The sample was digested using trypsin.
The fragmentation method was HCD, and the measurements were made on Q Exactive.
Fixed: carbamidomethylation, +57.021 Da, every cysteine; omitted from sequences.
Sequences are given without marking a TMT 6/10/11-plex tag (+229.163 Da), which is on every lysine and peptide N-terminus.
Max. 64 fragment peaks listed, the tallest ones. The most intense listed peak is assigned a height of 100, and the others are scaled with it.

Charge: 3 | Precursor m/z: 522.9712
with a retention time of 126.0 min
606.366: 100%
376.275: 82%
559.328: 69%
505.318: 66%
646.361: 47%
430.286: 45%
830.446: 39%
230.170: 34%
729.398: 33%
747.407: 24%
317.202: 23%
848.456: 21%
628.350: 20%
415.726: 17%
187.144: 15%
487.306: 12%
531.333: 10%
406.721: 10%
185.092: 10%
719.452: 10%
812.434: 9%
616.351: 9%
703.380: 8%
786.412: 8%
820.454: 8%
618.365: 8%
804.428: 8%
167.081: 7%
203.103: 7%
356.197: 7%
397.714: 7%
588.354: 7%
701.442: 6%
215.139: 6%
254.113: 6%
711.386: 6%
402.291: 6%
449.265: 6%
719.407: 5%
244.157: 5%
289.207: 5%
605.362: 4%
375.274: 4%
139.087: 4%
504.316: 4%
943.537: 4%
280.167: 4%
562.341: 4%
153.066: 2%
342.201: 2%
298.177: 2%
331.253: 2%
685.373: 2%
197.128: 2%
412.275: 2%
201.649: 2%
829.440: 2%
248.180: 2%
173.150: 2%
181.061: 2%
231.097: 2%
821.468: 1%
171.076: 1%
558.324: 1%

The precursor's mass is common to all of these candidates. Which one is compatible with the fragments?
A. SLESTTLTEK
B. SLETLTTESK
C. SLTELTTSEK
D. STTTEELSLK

A = SLESTTLTEK. Matched b and y ions: 10 for A, 4 for B, 5 for C and 2 for D.

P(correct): 99%
Peak identities: 185.092 = TT-H2O internal; 187.144 = TL-CO internal; 197.128 = TL-H2O internal; 203.103 = TT internal; 215.139 = TL internal; 230.170 = whole tag; 231.097 = TE internal; 244.157 = y2-H2O(2+); 289.207 = a1; 317.202 = b1; 376.275 = y1; 402.291 = a2; 412.275 = b2-H2O; 430.286 = b2; 487.306 = y2-H2O; 505.318 = y2; 531.333 = a3; 559.328 = b3; 588.354 = y3-H2O; 606.366 = y3; 618.365 = a4; 628.350 = b4-H2O; 646.361 = b4; 701.442 = y4-H2O; 719.452 = y4; 729.398 = b5-H2O; 747.407 = b5; 830.446 = b6-H2O; 848.456 = b6; 943.537 = b7-H2O